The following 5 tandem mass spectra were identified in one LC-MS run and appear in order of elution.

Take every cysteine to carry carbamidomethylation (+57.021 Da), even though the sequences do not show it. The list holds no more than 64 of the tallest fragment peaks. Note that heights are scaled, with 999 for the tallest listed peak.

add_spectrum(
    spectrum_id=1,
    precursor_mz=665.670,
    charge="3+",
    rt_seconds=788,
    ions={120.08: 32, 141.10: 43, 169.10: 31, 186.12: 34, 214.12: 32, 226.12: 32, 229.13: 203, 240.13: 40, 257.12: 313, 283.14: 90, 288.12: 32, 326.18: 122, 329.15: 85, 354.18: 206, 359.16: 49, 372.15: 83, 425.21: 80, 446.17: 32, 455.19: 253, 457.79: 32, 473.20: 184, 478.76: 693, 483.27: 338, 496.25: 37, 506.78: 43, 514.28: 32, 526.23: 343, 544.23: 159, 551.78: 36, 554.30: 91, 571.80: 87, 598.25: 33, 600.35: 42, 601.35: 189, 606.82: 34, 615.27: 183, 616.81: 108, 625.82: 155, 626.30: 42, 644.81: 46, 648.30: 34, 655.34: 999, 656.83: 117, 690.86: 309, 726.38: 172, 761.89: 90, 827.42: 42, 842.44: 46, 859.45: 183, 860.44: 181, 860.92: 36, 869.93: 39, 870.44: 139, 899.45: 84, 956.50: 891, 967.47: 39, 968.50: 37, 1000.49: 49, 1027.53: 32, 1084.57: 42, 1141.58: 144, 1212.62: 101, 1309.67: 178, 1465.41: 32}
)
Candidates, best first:
1. (+43.01)-GGVDTAAAPAGGAPPAHAPGPGR	90%
Ion assignments:
* 141.10 = int(AP-CO)
* 169.10 = int(AP)
* 214.12 = int(AAA)
* 226.12 = int(PAG)
* 229.13 = a3
* 240.13 = int(AAP)
* 257.12 = b3
* 283.14 = int(PAGG)
* 288.12 = int(DTA)
* 354.18 = int(PAGGA)
* 359.16 = int(DTAA)
* 372.15 = b4
* 455.19 = b5-H2O
* 473.20 = b5
* 478.76 = y10²⁺
* 483.27 = y5
* 514.28 = y11²⁺
* 526.23 = b6-H2O
* 544.23 = b6
* 554.30 = y6
* 606.82 = y14²⁺
* 615.27 = b7
* 655.34 = y15²⁺
* 690.86 = y16²⁺
* 726.38 = y17²⁺
* 761.89 = y18²⁺
* 859.45 = y9
* 860.92 = y20-H2O²⁺
* 869.93 = y20²⁺
* 956.50 = y10
* 1027.53 = y11
* 1084.57 = y12
* 1141.58 = y13
* 1212.62 = y14
* 1309.67 = y15

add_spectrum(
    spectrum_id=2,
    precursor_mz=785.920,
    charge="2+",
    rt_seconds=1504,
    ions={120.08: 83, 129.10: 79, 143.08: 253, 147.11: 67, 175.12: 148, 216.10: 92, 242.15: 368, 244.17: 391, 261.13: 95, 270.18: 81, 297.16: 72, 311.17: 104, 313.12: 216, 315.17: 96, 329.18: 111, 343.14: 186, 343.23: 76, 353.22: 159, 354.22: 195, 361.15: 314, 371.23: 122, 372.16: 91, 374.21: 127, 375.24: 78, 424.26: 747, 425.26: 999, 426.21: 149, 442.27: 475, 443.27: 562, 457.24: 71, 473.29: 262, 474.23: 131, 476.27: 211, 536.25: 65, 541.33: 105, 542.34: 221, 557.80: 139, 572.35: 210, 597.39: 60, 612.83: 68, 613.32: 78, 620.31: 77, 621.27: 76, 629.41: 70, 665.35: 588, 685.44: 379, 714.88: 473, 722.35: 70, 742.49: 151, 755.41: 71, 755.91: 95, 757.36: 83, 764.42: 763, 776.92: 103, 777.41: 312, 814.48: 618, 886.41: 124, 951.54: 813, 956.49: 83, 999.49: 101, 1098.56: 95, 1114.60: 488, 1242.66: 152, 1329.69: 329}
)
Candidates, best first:
1. (+43.01)-VVSQYHELVVQAR	99%
Ion assignments:
* 143.08 = b1
* 175.12 = y1
* 216.10 = int(SQ)
* 242.15 = b2
* 297.16 = int(VSQ-H2O)
* 311.17 = b3-H2O
* 315.17 = int(VSQ)
* 329.18 = b3
* 374.21 = y3
* 457.24 = b4
* 473.29 = y4
* 476.27 = y8²⁺
* 557.80 = y9²⁺
* 572.35 = y5
* 612.83 = y10-H2O²⁺
* 613.32 = y10-NH3²⁺
* 620.31 = b5
* 665.35 = y11²⁺
* 685.44 = y6
* 714.88 = y12²⁺
* 757.36 = b6
* 776.92 = parent-H2O²⁺
* 777.41 = parent-NH3²⁺
* 814.48 = y7
* 886.41 = b7
* 951.54 = y8
* 999.49 = b8
* 1098.56 = b9
* 1114.60 = y9
* 1242.66 = y10
* 1329.69 = y11

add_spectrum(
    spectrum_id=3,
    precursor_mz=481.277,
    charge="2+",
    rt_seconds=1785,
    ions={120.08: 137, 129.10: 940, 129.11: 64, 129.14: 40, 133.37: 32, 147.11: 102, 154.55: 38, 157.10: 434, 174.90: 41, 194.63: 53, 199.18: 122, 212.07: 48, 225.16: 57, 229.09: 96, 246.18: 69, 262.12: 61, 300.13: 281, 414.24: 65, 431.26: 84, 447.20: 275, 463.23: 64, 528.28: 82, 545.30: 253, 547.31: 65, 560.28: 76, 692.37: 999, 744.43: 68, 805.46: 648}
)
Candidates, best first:
1. (+43.01)-ILFNNAVK	99%
Ion assignments:
* 120.08 = F immonium
* 129.10 = a1
* 147.11 = y1
* 157.10 = b1
* 229.09 = int(NN)
* 246.18 = y2
* 300.13 = int(NNA)
* 414.24 = y4-NH3
* 431.26 = y4
* 447.20 = int(FNNA)
* 528.28 = y5-NH3
* 545.30 = y5
* 692.37 = y6
* 805.46 = y7

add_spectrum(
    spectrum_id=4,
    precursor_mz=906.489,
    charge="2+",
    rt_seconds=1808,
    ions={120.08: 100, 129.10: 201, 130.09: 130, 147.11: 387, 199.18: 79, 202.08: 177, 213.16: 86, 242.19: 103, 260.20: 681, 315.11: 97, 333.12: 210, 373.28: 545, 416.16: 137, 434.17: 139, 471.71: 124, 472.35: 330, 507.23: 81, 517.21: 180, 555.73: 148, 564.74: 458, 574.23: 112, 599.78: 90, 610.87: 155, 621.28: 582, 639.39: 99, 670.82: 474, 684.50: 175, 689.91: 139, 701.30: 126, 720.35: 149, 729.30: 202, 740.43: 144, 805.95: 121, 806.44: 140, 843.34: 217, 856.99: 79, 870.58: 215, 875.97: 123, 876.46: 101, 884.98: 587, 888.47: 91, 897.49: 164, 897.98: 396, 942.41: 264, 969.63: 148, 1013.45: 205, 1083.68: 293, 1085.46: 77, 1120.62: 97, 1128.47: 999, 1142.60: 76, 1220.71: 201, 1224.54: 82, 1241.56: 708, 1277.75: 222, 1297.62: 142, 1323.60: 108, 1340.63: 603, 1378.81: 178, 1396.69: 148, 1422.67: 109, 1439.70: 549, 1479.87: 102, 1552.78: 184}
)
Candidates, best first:
1. (+43.01)-GTMTTGHNVADLVVILK	99%
Ion assignments:
* 129.10 = y1-H2O
* 130.09 = y1-NH3
* 147.11 = y1
* 202.08 = b2
* 213.16 = int(LV)
* 242.19 = y2-H2O
* 260.20 = y2
* 315.11 = b3-H2O
* 333.12 = b3
* 373.28 = y3
* 416.16 = b4-H2O
* 434.17 = b4
* 471.71 = b9²⁺
* 472.35 = y4
* 507.23 = b10²⁺
* 517.21 = b5-H2O
* 555.73 = b11-H2O²⁺
* 564.74 = b11²⁺
* 574.23 = b6-H2O
* 610.87 = y11²⁺
* 621.28 = b12²⁺
* 639.39 = y12²⁺
* 670.82 = b13²⁺
* 684.50 = y6
* 689.91 = y13²⁺
* 701.30 = a7
* 720.35 = b14²⁺
* 729.30 = b7
* 740.43 = y14²⁺
* 805.95 = y15²⁺
* 843.34 = b8
* 897.49 = parent-H2O²⁺
* 897.98 = parent-NH3²⁺
* 942.41 = b9
* 969.63 = y9
* 1013.45 = b10
* 1083.68 = y10
* 1128.47 = b11
* 1224.54 = b12-NH3
* 1241.56 = b12
* 1277.75 = y12
* 1323.60 = b13-NH3
* 1340.63 = b13
* 1378.81 = y13
* 1422.67 = b14-NH3
* 1439.70 = b14
* 1479.87 = y14
* 1552.78 = b15

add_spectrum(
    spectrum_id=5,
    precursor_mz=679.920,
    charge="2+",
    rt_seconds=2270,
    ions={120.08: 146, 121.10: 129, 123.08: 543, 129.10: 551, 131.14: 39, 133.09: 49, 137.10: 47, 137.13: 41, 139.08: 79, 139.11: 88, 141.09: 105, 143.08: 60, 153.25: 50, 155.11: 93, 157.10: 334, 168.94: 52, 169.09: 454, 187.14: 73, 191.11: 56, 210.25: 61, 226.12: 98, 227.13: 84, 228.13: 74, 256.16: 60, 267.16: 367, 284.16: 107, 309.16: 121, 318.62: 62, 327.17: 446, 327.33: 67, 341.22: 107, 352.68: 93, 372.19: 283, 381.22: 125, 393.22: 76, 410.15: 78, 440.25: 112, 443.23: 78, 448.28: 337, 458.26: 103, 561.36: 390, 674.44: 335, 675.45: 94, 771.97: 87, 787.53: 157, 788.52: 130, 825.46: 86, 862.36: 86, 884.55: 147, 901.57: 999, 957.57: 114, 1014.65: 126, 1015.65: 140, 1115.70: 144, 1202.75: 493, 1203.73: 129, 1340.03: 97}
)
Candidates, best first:
1. (+43.01)-ISTINILLSTLK	99%
Ion assignments:
* 129.10 = a1
* 157.10 = b1
* 226.12 = b2-H2O
* 228.13 = int(IN)
* 327.17 = b3-H2O
* 341.22 = int(INI)
* 440.25 = b4-H2O
* 448.28 = y4
* 458.26 = b4
* 561.36 = y5
* 674.44 = y6
* 787.53 = y7
* 884.55 = y8-NH3
* 901.57 = y8
* 1014.65 = y9
* 1015.65 = y9+i
* 1115.70 = y10
* 1202.75 = y11

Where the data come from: Source organism: Homo sapiens. Sample conditions: run type: fraction series; strain: HEK293; material: cells; fraction: 12. The protein sample was treated with trypsin for digestion. The fragmentation method was HCD.